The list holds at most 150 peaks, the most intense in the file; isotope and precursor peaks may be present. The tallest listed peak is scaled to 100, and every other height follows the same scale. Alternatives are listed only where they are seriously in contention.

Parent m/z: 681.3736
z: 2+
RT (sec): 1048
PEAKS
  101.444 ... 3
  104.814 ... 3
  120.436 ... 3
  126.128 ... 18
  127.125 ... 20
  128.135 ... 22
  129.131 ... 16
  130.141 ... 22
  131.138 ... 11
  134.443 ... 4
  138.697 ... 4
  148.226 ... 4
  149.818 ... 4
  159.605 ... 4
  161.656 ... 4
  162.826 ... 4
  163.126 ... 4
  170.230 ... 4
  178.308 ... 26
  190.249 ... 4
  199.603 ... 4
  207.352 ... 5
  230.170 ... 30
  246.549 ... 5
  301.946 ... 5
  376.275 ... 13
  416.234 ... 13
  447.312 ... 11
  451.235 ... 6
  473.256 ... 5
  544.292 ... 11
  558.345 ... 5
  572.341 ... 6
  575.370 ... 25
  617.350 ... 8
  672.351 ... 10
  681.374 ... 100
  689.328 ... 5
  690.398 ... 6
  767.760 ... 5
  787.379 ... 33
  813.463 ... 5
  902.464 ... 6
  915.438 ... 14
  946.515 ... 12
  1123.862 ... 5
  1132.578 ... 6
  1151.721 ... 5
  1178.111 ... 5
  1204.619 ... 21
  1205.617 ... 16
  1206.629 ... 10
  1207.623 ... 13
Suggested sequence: [TMT6plex]-GEGAQN[Deamidated]QAK[TMT6plex] - 0.99
Modifications: a TMT 6/10/11-plex tag on the N-terminus, deamidation on N6 and a TMT 6/10/11-plex tag on K9; Molecular formula: C51[13C]8H98N14[15N]2O20; Calculated monoisotopic mass: 1360.7352 Da; Error: -1.9 ppm; Intensity explained: 65%; Cleavages seen: 7 of 8; Protein match: Ribosome-binding protein 1 (Rrbp1, Q99PL5); Organism: Mus musculus; Stretches of unproven order: G1-E2
Peak annotations:
mz,ion
126.128,tag reporter
127.125,tag reporter
128.135,tag reporter
129.131,tag reporter
130.141,tag reporter
131.138,tag reporter
230.170,whole tag
376.275,y1
416.234,b2
447.312,y2
473.256,b3
544.292,b4
558.345,y3-NH3
575.370,y3
672.351,b5
681.374,precursor^2
690.398,y4
787.379,b6
915.438,b7
946.515,y7

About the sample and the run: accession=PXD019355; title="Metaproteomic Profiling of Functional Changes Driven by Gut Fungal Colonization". Sample source (organism): Mus musculus. The sample: material: jejunal tissue. Peptides were produced with trypsin as the protease. Recorded with HCD fragmentation (instrument: Orbitrap Fusion Lumos).